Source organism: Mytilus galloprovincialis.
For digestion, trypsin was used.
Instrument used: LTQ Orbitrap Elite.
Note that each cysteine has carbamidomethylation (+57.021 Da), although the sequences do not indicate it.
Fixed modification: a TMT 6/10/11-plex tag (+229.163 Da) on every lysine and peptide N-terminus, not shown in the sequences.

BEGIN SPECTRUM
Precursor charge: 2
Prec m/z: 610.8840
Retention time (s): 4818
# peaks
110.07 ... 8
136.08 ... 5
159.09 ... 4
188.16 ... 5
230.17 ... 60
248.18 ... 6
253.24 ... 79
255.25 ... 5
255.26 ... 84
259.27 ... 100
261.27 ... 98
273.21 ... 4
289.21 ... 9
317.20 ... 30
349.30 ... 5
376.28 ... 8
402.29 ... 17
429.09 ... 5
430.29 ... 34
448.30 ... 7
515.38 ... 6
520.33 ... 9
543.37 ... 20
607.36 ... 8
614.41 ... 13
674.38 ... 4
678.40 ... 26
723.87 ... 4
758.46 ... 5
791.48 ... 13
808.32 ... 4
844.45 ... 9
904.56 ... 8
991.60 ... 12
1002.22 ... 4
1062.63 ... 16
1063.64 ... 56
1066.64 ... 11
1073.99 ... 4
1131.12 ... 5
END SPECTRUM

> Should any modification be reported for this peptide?
No, none to report.

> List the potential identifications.
SLIASGSK
Confidence: 99%

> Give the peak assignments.
230.17: cleaved tag, 289.21: a1, 317.20: b1, 376.28: y1, 402.29: a2, 430.29: b2, 515.38: a3, 520.33: y3, 543.37: b3, 607.36: y4, 614.41: b4, 678.40: y5, 758.46: b6, 791.48: y6, 904.56: y7

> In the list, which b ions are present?
b1, b2, b3, b4 and b6.

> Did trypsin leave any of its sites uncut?
None were missed.